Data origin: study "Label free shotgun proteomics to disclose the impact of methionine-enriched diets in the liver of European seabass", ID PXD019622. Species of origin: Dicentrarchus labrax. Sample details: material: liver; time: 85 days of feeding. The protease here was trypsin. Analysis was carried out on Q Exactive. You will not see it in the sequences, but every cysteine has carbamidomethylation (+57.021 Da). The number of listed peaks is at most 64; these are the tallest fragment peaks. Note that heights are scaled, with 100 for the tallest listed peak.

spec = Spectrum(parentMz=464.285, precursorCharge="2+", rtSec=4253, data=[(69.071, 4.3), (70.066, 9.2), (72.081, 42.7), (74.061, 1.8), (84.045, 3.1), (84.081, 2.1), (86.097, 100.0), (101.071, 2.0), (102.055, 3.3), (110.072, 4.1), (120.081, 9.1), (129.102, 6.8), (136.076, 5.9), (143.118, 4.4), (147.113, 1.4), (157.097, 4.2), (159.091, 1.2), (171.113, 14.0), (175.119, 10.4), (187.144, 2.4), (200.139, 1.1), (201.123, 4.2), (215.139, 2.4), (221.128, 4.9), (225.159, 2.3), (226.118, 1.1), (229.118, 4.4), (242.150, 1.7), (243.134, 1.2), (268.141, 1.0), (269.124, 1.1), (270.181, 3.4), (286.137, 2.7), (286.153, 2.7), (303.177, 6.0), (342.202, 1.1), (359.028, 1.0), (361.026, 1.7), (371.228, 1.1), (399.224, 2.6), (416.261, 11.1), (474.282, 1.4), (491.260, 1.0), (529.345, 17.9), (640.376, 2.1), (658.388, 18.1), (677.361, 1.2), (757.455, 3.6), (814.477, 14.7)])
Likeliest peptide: IGVELLQR (confidence 99%)
Modifications: none | Share of listed intensity explained: 83% | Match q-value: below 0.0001 | Source protein: Eukaryotic translation initiation factor 3 subunit F (EIF3F, A0A8C4EMY2) | Species: Dicentrarchus labrax | Observed mass: 926.555 Da | Order not shown by the fragments: none
What each peak is: 86.097 -> imm(L/I), 72.081 -> imm(V), 658.388 -> y5, 529.345 -> y4, 814.477 -> y7, 171.113 -> b2, 416.261 -> y3, 175.119 -> y1, 129.102 -> internal-GV-CO, 303.177 -> y2, 229.118 -> internal-VE, 143.118 -> a2, 157.097 -> internal-GV, 201.123 -> internal-VE-CO, 757.455 -> y6, 270.181 -> b3, 102.055 -> imm(E), 84.045 -> imm(E-H2O), 286.153 -> y2-NH3, 286.137 -> internal-GVE, 399.224 -> b4, 215.139 -> internal-EL-CO, 640.376 -> y5-H2O, 101.071 -> imm(Q), 242.150 -> internal-LQ, 243.134 -> internal-EL, 371.228 -> a4, 342.202 -> internal-VEL